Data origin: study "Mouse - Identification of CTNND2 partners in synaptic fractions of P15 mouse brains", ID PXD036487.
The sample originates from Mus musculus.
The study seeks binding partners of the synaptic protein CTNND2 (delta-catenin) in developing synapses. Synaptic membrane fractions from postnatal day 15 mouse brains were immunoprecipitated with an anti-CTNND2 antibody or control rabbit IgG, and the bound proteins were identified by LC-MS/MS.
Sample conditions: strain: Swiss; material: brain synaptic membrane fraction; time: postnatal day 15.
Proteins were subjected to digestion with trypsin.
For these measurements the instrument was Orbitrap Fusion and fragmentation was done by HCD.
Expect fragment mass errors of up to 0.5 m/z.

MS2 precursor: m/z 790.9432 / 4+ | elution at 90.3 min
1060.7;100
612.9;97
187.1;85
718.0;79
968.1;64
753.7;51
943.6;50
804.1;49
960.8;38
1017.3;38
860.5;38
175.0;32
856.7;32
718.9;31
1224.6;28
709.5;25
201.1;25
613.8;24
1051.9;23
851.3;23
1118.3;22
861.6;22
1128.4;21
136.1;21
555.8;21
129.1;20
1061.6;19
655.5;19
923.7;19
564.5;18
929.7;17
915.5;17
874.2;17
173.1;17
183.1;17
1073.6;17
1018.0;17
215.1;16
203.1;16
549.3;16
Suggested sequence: GRVNLDSLGESISLLTAPLPQTIHMTLKR
Assignment confidence: firm, 99%
Competing matches: n/a
Formula: C138H238N40O42S
Calculated monoisotopic mass: 3159.7438 Da
Precursor error: -0.0 ppm
Matched intensity: 47%
Protein match: Guanylate cyclase soluble subunit alpha-2 (Gucy1a2, F8VQK3)
Residues: 81-109
Protein's organism: Mus musculus
Stretches of unproven order: G1-E10, S13-L14, P18-L19, P20-K28
Peak assignments: 175.0 = y1, 1224.6 = y10, 612.9 = y10^2+, 718.0 = y12^2+, 753.7 = y13^2+, 804.1 = y14^2+, 860.5 = y15^2+, 960.8 = y17^2+, 1017.3 = y18^2+, 1060.7 = y19^2+, 1128.4 = b11, 564.5 = y9^2+ or b11^2+, 1051.9 = y19-H2O^2+ or y19-NH3^2+